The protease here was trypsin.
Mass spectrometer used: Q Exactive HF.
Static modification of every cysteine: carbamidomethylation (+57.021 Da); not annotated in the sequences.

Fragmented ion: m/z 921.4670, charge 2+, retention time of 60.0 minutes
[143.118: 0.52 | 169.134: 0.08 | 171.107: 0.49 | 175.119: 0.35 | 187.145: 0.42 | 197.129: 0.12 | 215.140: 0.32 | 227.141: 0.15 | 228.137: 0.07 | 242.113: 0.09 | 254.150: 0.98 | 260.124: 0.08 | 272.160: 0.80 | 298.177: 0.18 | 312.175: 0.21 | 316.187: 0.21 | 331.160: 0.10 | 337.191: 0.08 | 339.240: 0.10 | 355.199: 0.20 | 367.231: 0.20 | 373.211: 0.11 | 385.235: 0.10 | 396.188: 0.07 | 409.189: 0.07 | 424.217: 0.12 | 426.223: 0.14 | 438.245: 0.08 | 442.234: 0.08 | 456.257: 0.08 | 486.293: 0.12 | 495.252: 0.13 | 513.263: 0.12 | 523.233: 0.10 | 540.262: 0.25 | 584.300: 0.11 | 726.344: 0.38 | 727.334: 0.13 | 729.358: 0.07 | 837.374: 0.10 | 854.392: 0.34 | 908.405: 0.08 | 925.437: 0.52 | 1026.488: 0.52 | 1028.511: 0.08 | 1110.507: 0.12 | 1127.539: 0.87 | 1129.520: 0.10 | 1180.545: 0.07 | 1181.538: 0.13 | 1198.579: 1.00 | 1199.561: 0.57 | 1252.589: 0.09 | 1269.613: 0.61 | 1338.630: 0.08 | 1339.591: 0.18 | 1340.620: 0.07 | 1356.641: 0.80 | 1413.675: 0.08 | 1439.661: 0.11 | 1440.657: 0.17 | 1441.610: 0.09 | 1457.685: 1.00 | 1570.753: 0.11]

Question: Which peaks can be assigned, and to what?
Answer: 175.119 y_1 +R, 312.175 y_2 +H, 426.223 y_3 +N, 540.262 y_4 +N, 726.344 y_5 +W, 854.392 y_6 +Q, 925.437 y_7 +A, 1026.488 y_8 +T, 1127.539 y_9 +T, 1198.579 y_10 +A, 1269.613 y_11 +A, 1356.641 y_12 +S, 1457.685 y_13 +T, 729.358 y_13++, 1570.753 y_14 +I, 272.160 b_3 +GIT, 486.293 b_5 +IT, 409.189 y_3-NH3, 523.233 y_4-NH3, 837.374 y_6-NH3, 908.405 y_7-NH3, 1110.507 y_9-NH3, 1180.545 y_10-H2O, 1181.538 y_10-NH3, 1252.589 y_11-NH3, 1338.630 y_12-H2O, 1339.591 y_12-NH3, 1439.661 y_13-H2O, 1440.657 y_13-NH3, 254.150 b_3-H2O, 367.231 b_4-H2O, 143.118 a_2, 187.145 internal IT-CO, 197.129 internal IT-H2O, 215.140 internal IT, 242.113 internal TSA-H2O, 260.124 internal TSA, 298.177 internal TIT-H2O, 316.187 internal TIT, 331.160 internal TSAA, 373.211 internal ITSA

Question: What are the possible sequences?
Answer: GITITSAATTAQWNNHR
Match confidence: 0.99
Alternatives: none

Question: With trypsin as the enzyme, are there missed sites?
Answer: No.

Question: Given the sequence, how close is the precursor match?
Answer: theoretical_mz=921.4663; error=+0.8 ppm.

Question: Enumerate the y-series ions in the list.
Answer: y1, y2, y3, y4, y5, y6, y7, y8, y9, y10, y11, y12, y13 and y14.

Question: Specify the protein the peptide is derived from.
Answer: Elongation factor G (fusA, Q04MH7, Streptococcus pneumoniae), residues 60 to 76.